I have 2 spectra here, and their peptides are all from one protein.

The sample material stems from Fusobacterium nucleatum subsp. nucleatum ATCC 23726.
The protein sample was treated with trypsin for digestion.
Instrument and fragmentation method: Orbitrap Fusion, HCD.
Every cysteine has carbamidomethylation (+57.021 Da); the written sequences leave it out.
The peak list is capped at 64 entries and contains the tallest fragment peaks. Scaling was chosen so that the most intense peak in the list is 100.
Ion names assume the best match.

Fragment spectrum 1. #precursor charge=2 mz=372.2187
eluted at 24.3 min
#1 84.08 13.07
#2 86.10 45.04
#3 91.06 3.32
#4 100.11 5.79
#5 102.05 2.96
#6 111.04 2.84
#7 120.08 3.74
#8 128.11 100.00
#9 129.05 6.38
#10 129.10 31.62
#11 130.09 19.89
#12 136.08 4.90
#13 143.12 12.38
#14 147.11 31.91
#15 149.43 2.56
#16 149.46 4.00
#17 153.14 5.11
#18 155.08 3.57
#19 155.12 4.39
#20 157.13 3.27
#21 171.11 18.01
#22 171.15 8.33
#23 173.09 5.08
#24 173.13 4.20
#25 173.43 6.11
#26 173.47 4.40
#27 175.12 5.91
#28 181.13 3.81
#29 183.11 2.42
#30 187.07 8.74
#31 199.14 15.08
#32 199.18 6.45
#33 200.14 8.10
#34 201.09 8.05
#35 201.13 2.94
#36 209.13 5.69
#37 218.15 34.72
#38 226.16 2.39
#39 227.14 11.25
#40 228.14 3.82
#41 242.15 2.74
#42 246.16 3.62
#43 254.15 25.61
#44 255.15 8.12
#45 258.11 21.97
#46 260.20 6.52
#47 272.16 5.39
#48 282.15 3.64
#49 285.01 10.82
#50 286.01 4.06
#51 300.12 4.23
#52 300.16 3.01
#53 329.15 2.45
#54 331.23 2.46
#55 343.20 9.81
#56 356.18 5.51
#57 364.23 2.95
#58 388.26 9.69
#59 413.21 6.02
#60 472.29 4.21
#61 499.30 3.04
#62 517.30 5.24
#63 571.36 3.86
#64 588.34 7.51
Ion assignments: 84.08 K-NH3 immonium, 86.10 L/I immonium, 102.05 E immonium, 128.11 a1, 129.10 y1-H2O, 130.09 y1-NH3, 143.12 internal-GI-CO, 147.11 y1, 171.11 internal-GI, 173.09 internal-AE-CO, 187.07 internal-EG, 199.14 a2, 200.14 y2-H2O, 201.09 internal-AE, 201.13 y2-NH3, 209.13 b2-H2O, 218.15 y2, 227.14 b2, 242.15 internal-GIA, 258.11 internal-AEG, 331.23 y3, 356.18 b3, 388.26 y4, 413.21 b4, 517.30 y5, 588.34 y6
Best hit: (+42.01)-IAEGIAK (probable, 90%)

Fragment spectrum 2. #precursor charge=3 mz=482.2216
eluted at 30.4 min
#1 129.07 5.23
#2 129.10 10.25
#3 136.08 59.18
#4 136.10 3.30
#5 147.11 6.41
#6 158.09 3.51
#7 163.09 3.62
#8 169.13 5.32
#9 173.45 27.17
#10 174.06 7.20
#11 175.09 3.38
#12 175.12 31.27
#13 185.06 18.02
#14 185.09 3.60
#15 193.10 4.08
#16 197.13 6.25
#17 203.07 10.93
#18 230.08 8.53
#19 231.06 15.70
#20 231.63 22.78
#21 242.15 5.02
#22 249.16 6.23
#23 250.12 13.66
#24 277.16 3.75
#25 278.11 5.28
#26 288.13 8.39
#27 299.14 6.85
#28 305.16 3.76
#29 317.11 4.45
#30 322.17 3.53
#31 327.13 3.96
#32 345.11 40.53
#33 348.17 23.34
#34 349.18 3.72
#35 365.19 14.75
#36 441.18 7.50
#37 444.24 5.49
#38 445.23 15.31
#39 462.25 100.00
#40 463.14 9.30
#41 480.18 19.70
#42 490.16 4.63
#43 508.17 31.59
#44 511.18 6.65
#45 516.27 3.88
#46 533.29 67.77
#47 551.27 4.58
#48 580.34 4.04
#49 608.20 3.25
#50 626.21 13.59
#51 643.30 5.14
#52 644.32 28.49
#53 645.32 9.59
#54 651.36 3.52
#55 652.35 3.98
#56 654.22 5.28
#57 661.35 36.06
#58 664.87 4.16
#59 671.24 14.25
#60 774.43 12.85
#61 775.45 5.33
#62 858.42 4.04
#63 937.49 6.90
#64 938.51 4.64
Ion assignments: 136.08 Y immonium, 158.09 y1-NH3, 175.12 y1, 203.07 a2, 230.08 internal-DN, 231.06 b2, 231.63 y3++, 242.15 internal-LQ, 249.16 internal-YL-CO, 250.12 internal-NY-CO, 277.16 internal-YL, 278.11 internal-NY, 317.11 a3, 345.11 b3, 348.17 y2-NH3, 365.19 y2, 441.18 internal-NYY, 444.24 y3-H2O, 445.23 y3-NH3, 462.25 y3, 480.18 a4, 490.16 b4-H2O, 508.17 b4, 533.29 y4, 644.32 y5-NH3, 661.35 y5, 671.24 b5, 774.43 y6, 937.49 y7
Best hit: DDNYYLQAPW(+3.99)R (probable, 90%)

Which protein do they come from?
Oxidoreductase, NAD-binding domain protein (wlbA, D5RFG6).

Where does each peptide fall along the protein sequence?
IAEGIAK (16-22), DDNYYLQAPWR (164-174).

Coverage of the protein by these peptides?
Covered residues: 18/359 (5%).